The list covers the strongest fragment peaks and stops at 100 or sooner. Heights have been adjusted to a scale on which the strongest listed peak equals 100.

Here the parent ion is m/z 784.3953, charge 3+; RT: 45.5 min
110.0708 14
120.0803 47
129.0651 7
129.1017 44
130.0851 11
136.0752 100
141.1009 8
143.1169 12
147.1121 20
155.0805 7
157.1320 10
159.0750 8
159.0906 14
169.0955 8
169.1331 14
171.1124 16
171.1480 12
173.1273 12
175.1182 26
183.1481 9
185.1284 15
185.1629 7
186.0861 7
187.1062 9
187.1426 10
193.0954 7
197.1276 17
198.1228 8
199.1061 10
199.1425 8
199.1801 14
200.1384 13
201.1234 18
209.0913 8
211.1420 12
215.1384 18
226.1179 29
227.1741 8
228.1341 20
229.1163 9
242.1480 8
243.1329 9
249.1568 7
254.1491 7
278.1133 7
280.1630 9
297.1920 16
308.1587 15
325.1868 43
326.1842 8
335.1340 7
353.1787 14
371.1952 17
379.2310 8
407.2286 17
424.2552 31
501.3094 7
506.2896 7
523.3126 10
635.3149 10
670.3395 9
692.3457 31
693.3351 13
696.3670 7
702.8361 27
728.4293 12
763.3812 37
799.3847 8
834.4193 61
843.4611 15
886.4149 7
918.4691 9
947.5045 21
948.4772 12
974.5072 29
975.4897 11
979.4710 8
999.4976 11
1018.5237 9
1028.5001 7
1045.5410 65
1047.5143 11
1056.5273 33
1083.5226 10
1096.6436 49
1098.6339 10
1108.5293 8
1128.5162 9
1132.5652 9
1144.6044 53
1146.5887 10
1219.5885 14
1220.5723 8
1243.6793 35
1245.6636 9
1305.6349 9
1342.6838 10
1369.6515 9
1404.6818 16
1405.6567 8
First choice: DIGRVEESLGYNAIAAGFQGQR
How sure: very high
Chemical formula: C101H159N31O34
Precursor mass error: -1.1 ppm
Measured neutral mass: 2350.164 Da
Order not shown by the fragments: D1-I2, G3-E6, F18-Q21
Annotated peaks: y1 at 175.12; y5 at 635.31; y6 at 692.35; y7 at 763.38; y8 at 834.42; y9 at 947.50; y10 at 1018.52; y11 at 1132.57; b2 at 229.12; b6 at 670.34; b7 at 799.38; b8 at 886.41; b9 at 999.50; b10 at 1056.53; b11 at 1219.59; b13 at 1404.68; b13^2 at 702.84; a2 at 201.12; internal GYN at 335.13; immonium F at 120.08; immonium Y at 136.08

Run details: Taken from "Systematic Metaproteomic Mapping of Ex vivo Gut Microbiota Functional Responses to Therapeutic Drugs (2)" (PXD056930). Sample conditions: organism: human gut metagenome; material: feces (ex vivo cultured gut microbiota). Proteolysis was carried out with trypsin. Instrument used: Orbitrap Exploris 480. Fragmentation used: HCD.